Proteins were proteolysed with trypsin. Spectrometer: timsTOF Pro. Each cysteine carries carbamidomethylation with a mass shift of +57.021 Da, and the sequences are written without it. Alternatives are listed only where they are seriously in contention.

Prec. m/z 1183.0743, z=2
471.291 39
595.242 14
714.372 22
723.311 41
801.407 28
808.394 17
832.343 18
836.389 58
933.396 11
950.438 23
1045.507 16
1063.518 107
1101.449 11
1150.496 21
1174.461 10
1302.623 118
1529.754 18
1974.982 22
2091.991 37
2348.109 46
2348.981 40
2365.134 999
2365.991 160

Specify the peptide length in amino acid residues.
It has 21 residues.

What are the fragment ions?
471.291,y4
714.372,y6 +QD
801.407,y7 +S
1302.623,y12
1529.754,y14 +NI
1974.982,y18
1045.507,y19++ +D
595.242,b5
723.311,b6 +Q
836.389,b7 +I
950.438,b8 +N
1063.518,b9 +I
808.394,a7
2365.134,prec

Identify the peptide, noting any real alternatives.
FQDFGQINIPAGEFSQDPNIK
Match confidence: firm
Not ruled out: -